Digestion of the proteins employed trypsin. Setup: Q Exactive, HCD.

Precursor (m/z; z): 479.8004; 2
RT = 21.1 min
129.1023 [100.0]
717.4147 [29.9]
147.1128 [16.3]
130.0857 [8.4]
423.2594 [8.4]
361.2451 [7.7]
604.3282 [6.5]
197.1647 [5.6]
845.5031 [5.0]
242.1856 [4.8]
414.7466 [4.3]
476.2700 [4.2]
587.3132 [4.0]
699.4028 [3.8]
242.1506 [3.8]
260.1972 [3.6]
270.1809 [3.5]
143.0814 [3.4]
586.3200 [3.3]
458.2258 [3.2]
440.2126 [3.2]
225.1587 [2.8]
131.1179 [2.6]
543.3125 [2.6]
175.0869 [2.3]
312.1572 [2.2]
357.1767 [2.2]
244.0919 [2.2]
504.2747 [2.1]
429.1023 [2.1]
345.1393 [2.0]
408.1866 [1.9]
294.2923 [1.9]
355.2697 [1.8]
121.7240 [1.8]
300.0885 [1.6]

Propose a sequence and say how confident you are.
{"LKLQDTLK": "firm"}

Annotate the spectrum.
y1-H2O 129.1023
y1-NH3 130.0857
y1 147.1128
b2-NH3 225.1587
internal-LQ 242.1506
b2 242.1856
internal-QD 244.0919
y2 260.1972
internal-QDT 345.1393
b3 355.2697
internal-LQD 357.1767
y3 361.2451
y7-NH3^2+ 414.7466
y7^2+ 423.2594
internal-LQDT 458.2258
y4 476.2700
y5-H2O 586.3200
y5 604.3282
b6 699.4028
y6 717.4147
y7 845.5031

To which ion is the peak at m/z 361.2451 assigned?
mz=361.2451; ion=y3; description=the last 3 residues (TLK), charge 1+

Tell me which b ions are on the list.
b2, b3 and b6.

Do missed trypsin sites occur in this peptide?
Missed cleavage count: 1; located after K2.

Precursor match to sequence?
Theoretical m/z = 479.8002, thus error = +0.4 ppm.